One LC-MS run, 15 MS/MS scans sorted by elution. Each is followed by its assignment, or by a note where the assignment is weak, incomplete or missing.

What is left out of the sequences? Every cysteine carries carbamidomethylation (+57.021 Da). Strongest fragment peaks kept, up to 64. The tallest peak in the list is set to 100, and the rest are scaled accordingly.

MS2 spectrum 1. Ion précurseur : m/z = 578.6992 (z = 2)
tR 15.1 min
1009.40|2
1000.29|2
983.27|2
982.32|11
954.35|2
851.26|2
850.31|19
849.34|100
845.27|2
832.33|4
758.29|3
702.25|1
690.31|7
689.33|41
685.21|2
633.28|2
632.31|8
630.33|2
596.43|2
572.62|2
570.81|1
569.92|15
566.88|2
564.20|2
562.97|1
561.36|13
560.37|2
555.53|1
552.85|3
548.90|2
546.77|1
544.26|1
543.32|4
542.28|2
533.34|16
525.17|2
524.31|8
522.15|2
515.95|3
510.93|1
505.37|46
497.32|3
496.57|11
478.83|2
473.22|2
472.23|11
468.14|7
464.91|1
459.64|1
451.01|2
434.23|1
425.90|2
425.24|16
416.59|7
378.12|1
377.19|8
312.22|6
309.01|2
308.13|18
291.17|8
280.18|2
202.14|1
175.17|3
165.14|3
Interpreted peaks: 175.17 = y1 | 280.18 = a2 | 308.13 = b2 | 312.22 = y2 | 425.24 = y6 2+ | 468.14 = b3 | 472.23 = y3 | 473.22 = y3 13C | 505.37 = y7 2+ | 525.17 = b4 | 569.92 = precursor-H2O 2+ | 632.31 = y4 | 633.28 = y4 13C | 685.21 = b5 | 689.33 = y5 | 690.31 = y5 13C | 832.33 = y6-NH3 | 845.27 = b6 | 849.34 = y6 | 850.31 = y6 13C | 982.32 = b7 | 983.27 = b7 13C
Top hit: FCCGCCHR (prob. 99%)
Mods: only the fixed ones; Chemical formula: C43H65N17O13S4; Organism: Homo sapiens; Observed mass: 1155.384 Da

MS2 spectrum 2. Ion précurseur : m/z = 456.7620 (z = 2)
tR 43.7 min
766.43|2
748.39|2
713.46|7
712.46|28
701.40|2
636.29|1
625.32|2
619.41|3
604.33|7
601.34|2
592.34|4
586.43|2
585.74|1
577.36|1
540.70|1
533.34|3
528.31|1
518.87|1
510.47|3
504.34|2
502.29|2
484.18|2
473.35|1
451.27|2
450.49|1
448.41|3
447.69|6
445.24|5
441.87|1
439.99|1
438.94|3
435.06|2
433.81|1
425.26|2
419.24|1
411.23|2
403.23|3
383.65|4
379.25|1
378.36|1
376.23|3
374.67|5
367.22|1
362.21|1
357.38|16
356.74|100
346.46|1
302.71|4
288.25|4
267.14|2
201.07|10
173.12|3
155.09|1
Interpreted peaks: 173.12 = a2 | 201.07 = b2 | 288.25 = y2 | 356.74 = y6 2+ | 403.23 = y3 | 502.29 = y4 | 625.32 = b6 | 712.46 = y6 | 713.46 = y6 13C
Top hit: AEPLVDIR (prob. 95%)
Mods: none; Chemical formula: C40H69N11O13; Organism: Homo sapiens; Observed mass: 911.509 Da

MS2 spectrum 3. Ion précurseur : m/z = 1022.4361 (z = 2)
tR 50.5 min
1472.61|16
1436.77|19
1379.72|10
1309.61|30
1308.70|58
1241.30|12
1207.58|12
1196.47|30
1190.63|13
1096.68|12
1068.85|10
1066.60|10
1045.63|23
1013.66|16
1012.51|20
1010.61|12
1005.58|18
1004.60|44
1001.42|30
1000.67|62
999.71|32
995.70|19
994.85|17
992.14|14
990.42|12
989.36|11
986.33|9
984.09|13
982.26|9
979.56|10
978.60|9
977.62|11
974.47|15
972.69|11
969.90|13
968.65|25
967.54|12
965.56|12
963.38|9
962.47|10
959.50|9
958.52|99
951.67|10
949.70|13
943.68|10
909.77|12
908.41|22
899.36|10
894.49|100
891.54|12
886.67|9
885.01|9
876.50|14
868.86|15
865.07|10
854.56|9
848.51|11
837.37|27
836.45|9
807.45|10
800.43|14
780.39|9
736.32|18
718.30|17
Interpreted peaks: 718.30 = b7-NH3 | 780.39 = y7 | 837.37 = y8 | 848.51 = b8 | 865.07 = y16 2+ | 908.41 = y9 | 1196.47 = y11 | 1207.58 = b11 | 1309.61 = y12 | 1379.72 = b13 | 1472.61 = y13
Top hit: LSDAGQYLCQAGDDSN(+0.98)SNK (prob. 50%); or LSDAGQYLCQAGDDSNSN(+0.98)K (prob. 45%)
Localization is not certain.
Organism: Homo sapiens; Observed mass: 2042.858 Da

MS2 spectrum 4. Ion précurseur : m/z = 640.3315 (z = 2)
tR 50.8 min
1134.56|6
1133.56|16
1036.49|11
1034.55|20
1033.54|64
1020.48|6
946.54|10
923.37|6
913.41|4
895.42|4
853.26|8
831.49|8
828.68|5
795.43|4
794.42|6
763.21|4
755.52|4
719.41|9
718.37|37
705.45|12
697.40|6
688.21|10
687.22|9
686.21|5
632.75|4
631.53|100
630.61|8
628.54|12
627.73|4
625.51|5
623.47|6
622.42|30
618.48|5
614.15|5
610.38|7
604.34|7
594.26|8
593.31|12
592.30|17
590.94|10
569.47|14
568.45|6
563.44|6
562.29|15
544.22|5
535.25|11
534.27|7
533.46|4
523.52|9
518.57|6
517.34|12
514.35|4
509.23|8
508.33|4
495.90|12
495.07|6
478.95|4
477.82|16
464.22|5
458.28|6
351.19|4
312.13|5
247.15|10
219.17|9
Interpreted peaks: 219.17 = a2 | 247.15 = b2 | 517.34 = y4 | 534.27 = a5 | 544.22 = b5-H2O | 562.29 = b5 | 563.44 = b5 13C | 590.94 = y10 2+ | 631.53 = precursor-H2O 2+ | 718.37 = y6 | 719.41 = y6 13C | 831.49 = y7 | 946.54 = y8 | 1020.48 = b9 | 1033.54 = y9 | 1034.55 = y9 13C | 1133.56 = b10 | 1134.56 = b10 13C
Top hit: VFSDLSNQELK (prob. 99%)
Mods: none; Chemical formula: C56H90N14O20; Organism: Homo sapiens; Observed mass: 1278.648 Da

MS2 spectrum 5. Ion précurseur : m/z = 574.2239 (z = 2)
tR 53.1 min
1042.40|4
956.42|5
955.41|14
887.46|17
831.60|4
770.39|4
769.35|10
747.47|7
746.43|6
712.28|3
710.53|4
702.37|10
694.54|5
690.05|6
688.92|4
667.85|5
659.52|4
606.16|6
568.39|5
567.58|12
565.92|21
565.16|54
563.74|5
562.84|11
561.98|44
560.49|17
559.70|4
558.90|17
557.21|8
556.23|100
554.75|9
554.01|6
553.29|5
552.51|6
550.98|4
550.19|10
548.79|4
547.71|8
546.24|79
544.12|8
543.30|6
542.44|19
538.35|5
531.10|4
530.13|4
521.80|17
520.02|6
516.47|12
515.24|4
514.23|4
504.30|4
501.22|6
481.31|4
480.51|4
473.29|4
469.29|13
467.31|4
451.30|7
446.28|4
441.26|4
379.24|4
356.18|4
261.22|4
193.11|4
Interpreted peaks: 193.11 = y2 | 379.24 = y4 | 446.28 = b4 | 542.44 = y5 | 543.30 = y5 13C | 565.16 = precursor-H2O 2+ | 606.16 = b5 | 702.37 = y6 | 769.35 = b6 | 770.39 = b6 13C | 955.41 = b8 | 956.42 = b8 13C | 1042.40 = b9
Top hit: DLCGCYSVSS (prob. 75%)
Observed mass: 1146.433 Da

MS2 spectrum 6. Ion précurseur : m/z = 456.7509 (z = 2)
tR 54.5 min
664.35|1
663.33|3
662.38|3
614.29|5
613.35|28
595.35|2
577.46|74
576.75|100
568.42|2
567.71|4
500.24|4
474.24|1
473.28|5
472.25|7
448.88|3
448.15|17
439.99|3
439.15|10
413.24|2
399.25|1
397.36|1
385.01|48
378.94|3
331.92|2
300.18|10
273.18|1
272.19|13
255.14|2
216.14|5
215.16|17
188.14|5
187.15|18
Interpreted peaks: 272.19 = a2 | 300.18 = b2 | 385.01 = a3 | 413.24 = b3 | 500.24 = y5 | 613.35 = y6 | 614.29 = y6 13C
Top hit: WILTAAHT (prob. 98%)
Mods: none; Chemical formula: C43H65N11O11; Observed mass: 911.487 Da

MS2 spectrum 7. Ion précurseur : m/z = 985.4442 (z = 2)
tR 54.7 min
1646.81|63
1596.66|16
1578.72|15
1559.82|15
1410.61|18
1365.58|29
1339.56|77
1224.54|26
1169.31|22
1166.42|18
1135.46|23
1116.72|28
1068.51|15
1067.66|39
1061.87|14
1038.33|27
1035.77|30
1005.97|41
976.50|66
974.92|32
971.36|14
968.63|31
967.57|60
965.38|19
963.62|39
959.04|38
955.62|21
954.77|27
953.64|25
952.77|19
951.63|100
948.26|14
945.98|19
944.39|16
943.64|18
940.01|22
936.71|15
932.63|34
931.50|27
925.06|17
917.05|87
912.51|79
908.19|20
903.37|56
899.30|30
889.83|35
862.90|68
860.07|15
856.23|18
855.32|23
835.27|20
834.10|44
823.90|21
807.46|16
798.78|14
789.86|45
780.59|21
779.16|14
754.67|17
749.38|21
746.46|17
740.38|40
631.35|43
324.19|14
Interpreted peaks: 324.19 = b2 | 631.35 = y6 | 746.46 = y7 | 749.38 = b12 2+ | 780.59 = y13 2+ | 823.90 = y14 2+ | 862.90 = b14 2+ | 912.51 = b15 2+ | 917.05 = y15 2+ | 932.63 = y8 | 976.50 = precursor-H2O 2+ | 1038.33 = b8 | 1224.54 = b9 | 1339.56 = b10 | 1365.58 = y11 | 1410.61 = b11 | 1559.82 = y13 | 1578.72 = b13-H2O | 1596.66 = b13 | 1646.81 = y14
Top hit: HWSGHCCLWDASVQVK (prob. 99%)
Mods: only the fixed ones; Chemical formula: C86H124N26O24S2; Organism: Homo sapiens; Observed mass: 1968.874 Da

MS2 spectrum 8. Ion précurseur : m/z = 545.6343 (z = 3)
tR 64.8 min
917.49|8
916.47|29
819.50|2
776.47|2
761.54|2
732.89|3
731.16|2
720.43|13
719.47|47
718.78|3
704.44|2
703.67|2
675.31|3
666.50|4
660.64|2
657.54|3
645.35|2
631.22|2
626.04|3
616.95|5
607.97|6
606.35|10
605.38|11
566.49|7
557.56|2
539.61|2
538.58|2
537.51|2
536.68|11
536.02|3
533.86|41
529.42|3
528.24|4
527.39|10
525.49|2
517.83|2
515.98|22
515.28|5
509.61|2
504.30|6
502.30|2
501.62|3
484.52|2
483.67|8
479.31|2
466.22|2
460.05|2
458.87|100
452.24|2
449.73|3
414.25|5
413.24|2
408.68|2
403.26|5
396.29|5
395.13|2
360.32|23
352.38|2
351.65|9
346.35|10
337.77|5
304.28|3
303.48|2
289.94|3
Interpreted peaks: 304.28 = y2 | 360.32 = b6 2+ | 403.26 = y3 | 458.87 = y8 2+ | 504.30 = y4 | 515.28 = y9 2+ | 515.98 = b9 2+ | 566.49 = b10 2+ | 605.38 = y5 | 616.95 = b11 2+ | 666.50 = b12 2+ | 704.44 = y6 | 719.47 = b6 | 720.43 = b6 13C | 761.54 = y13 2+ | 916.47 = y8 | 917.49 = y8 13C
Top hit: LHNQLLPN(+0.98)VTTVER (prob. 99%)
Mods: deamidation on N8; Chemical formula: C71H119N21O23; Observed mass: 1633.881 Da

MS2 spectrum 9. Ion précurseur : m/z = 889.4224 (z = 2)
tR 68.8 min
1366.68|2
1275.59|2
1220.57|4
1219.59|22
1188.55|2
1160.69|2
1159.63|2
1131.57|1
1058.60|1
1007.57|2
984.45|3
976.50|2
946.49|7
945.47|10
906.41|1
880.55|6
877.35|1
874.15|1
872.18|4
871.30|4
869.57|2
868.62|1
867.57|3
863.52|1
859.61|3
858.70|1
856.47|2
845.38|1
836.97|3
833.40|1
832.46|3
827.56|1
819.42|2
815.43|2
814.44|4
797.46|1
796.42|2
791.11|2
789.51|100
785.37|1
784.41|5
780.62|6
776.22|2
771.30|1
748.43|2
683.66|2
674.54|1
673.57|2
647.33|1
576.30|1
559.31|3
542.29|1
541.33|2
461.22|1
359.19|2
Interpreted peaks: 541.33 = b5-H2O | 576.30 = y6 | 748.43 = y8 | 789.51 = y16 2+ | 836.97 = y17-H2O 2+ | 880.55 = precursor-H2O 2+ | 1007.57 = y11 | 1131.57 = b11 | 1219.59 = y13 | 1220.57 = y13 13C
Top hit: SLPNFPN(+0.98)TSATAN(+0.98)ATGGR (prob. 98%)
Mods: deamidation on N7 and deamidation on N13; Chemical formula: C74H116N22O29; Organism: Homo sapiens; Observed mass: 1776.830 Da

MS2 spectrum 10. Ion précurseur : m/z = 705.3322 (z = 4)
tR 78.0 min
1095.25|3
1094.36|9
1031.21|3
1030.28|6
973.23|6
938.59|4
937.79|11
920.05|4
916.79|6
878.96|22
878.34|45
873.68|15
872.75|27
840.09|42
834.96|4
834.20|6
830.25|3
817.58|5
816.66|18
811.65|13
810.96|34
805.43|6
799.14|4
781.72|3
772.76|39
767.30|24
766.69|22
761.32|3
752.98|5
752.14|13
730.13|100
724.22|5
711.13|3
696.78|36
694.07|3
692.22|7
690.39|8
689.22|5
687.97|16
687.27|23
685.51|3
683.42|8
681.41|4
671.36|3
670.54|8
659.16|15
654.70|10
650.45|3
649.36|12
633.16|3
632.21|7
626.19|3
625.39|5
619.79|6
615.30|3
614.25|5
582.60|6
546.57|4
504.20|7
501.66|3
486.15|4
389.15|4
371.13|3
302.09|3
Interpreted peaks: 302.09 = b3 | 371.13 = b4-H2O | 389.15 = b4 | 486.15 = b5-H2O | 504.20 = b5 | 614.25 = b6-H2O | 632.21 = b6 | 633.16 = b6 13C | 649.36 = y16 3+ | 659.16 = b13 2+ | 687.27 = y17 3+ | 689.22 = b7 | 730.13 = y19 3+ | 752.14 = y12 2+ | 772.76 = y20 3+ | 810.96 = y21 3+ | 816.66 = y13 2+ | 840.09 = y22 3+ | 878.34 = y23 3+ | 937.79 = y15 2+ | 973.23 = y16 2+ | 1094.36 = y19 2+
Top hit: AN(+0.98)DSDQGANAEIEYTFHQAPEVVRR (prob. 95%)
Mods: deamidation on N2; Chemical formula: C119H180N36O44; Organism: Homo sapiens; Observed mass: 2817.300 Da

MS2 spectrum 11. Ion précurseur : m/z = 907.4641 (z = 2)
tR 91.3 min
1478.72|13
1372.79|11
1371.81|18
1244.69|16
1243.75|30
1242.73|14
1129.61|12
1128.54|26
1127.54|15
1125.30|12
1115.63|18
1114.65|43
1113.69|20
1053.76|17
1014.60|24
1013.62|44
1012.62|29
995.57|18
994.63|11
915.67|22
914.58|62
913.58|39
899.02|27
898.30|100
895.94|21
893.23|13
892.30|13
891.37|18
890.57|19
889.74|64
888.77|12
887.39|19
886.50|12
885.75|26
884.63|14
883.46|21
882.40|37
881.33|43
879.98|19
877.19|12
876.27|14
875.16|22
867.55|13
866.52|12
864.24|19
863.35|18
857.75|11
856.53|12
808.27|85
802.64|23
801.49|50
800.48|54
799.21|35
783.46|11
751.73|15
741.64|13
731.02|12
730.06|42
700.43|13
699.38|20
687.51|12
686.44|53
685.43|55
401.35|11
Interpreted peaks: 401.35 = y3 | 699.38 = b6 | 783.46 = b7-NH3 or y7-H2O | 800.48 = b7 | 801.49 = y7 | 802.64 = y7 13C | 898.30 = precursor-H2O 2+ | 914.58 = y8 | 915.67 = y8 13C | 995.57 = b9-NH3 or y9-H2O | 1012.62 = b9 | 1013.62 = y9 | 1014.60 = y9 13C | 1114.65 = y10 | 1115.63 = y10 13C | 1127.54 = b10 | 1243.75 = y11 | 1244.69 = y11 13C | 1371.81 = y12 | 1372.79 = y12 13C
Top hit: SPEQQETVLDGN(+0.98)LIIR via the M+1 peak (prob. 70%)
Observed mass: 1812.914 Da (M+1 peak)

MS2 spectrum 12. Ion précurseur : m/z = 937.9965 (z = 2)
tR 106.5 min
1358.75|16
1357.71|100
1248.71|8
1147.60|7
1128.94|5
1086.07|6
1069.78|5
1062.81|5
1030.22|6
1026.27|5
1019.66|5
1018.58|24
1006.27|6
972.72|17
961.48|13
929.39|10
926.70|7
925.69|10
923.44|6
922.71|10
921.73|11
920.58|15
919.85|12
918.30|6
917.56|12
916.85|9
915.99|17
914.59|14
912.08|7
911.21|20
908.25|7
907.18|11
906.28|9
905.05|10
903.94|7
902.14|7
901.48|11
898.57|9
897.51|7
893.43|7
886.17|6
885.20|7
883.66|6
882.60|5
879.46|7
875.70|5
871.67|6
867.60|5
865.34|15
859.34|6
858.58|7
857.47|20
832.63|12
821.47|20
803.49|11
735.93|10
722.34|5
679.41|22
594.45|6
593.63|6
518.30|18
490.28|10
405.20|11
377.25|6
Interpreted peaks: 377.25 = a4 | 405.20 = b4 | 490.28 = a5 | 518.30 = b5 | 679.41 = y13 2+ | 735.93 = y14 2+ | 857.47 = b8 | 858.58 = b8 13C | 897.51 = b9-NH3 | 914.59 = b9 | 961.48 = y9 | 1018.58 = y10 | 1019.66 = y10 13C | 1147.60 = y11 | 1357.71 = y13 | 1358.75 = y13 13C
Top hit: AGYIIPLQ(+0.98)GPGLTTTESR (prob. 90%)
Mods: deamidation on Q8; Chemical formula: C83H135N21O28; Organism: Homo sapiens; Observed mass: 1873.978 Da

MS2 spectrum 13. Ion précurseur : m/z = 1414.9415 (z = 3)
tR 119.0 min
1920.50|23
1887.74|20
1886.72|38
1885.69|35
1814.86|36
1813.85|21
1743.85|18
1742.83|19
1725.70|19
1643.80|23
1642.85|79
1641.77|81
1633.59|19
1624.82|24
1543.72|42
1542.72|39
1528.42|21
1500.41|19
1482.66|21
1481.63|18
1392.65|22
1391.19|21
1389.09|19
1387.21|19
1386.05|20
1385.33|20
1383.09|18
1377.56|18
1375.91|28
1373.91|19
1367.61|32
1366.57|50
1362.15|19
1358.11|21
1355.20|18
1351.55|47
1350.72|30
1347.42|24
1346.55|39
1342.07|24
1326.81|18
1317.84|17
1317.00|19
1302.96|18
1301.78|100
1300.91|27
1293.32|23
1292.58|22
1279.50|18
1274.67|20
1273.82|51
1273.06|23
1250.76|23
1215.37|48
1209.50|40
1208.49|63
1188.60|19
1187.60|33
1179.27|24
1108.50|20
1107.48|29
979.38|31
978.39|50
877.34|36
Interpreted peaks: 877.34 = y6 | 978.39 = y7 | 979.38 = y7 13C | 1107.48 = y8 | 1108.50 = y8 13C | 1179.27 = b21 2+ | 1187.60 = b10 | 1188.60 = b10 13C | 1208.49 = y9 | 1209.50 = y9 13C | 1215.37 = y20 2+ | 1250.76 = y21 2+ or b22-NH3 2+ | 1279.50 = y10 | 1300.91 = y22 2+ | 1350.72 = y23 2+ | 1366.57 = y11 | 1367.61 = y11 13C | 1481.63 = y12 | 1528.42 = y26 2+ | 1542.72 = b13 | 1543.72 = b13 13C | 1641.77 = b14 | 1642.85 = b14 13C | 1725.70 = y14 | 1742.83 = b15 | 1743.85 = b15 13C | 1813.85 = b16 | 1885.69 = y15 | 1886.72 = y15 13C
Top hit: KCDPTEVELDNQIVTATQSNICDEDSATETCYTYDR via the M+1 peak (prob. 70%); or KCDPTEVELDN(+0.98)QIVTATQSNICDEDSATETCYTYDR (prob. 5%)
Observed mass: 4241.803 Da (M+1 peak)

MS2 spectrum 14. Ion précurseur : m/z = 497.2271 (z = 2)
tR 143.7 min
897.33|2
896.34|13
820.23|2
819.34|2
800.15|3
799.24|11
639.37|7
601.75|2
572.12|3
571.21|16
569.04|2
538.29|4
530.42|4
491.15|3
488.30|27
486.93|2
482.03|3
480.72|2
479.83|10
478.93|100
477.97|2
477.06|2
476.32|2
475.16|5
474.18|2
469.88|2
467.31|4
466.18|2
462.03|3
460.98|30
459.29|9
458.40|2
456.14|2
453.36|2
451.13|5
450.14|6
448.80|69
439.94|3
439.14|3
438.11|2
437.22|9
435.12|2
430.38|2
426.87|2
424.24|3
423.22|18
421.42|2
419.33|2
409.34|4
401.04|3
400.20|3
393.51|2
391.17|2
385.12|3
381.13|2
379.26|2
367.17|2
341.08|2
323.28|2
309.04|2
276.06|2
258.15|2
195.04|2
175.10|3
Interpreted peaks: 175.10 = y1 | 400.20 = y6 2+ | 423.22 = y3 | 424.24 = y3 13C | 448.80 = y7 2+ | 456.14 = b4 | 488.30 = precursor-H2O 2+ | 538.29 = y4 | 571.21 = b5 | 572.12 = b5 13C | 639.37 = y5 | 799.24 = y6 | 800.15 = y6 13C | 819.34 = b7 | 896.34 = y7 | 897.33 = y7 13C
Top hit: PPCTDFTR (prob. 99%)
Mods: only the fixed ones; Chemical formula: C42H64N12O14S; Organism: Homo sapiens; Observed mass: 992.440 Da

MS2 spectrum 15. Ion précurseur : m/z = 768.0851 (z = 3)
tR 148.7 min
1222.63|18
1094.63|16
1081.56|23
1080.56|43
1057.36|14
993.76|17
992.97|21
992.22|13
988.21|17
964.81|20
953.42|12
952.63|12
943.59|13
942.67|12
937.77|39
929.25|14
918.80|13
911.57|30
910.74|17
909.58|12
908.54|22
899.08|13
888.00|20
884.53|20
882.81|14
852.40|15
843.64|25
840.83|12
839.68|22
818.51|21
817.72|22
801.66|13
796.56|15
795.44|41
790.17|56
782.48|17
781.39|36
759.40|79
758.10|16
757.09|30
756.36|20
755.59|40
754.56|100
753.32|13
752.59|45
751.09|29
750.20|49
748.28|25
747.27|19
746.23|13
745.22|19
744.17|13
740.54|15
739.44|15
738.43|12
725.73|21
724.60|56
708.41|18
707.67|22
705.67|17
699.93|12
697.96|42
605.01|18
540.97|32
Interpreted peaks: 540.97 = y10 2+ | 605.01 = y11 2+ | 697.96 = y12 2+ | 752.59 = b14-H2O 2+ | 754.56 = y13 2+ | 781.39 = y7 | 782.48 = y7 13C | 790.17 = y14 2+ | 795.44 = b8 | 796.56 = b8 13C | 839.68 = y15 2+ | 852.40 = y8 | 908.54 = b9 | 909.58 = b9 13C | 937.77 = y17 2+ | 988.21 = y18 2+ | 1080.56 = y10 | 1081.56 = y10 13C | 1094.63 = b10 | 1222.63 = b11
Top hit: VN(+0.98)ITPVVALWQPMAPNQGLPR (prob. 90%)
Mods: deamidation on N2; Chemical formula: C105H168N28O28S; Organism: Homo sapiens; Observed mass: 2301.233 Da

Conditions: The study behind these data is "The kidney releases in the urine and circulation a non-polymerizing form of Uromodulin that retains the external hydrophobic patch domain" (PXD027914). The sample was obtained from Homo sapiens. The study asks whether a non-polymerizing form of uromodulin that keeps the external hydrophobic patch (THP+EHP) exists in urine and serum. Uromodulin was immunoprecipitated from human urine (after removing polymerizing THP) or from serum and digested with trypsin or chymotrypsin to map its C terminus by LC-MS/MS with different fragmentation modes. enzyme=trypsin. Fragmentation: CID. Low-resolution MS/MS; allow 0.5 m/z on fragment masses.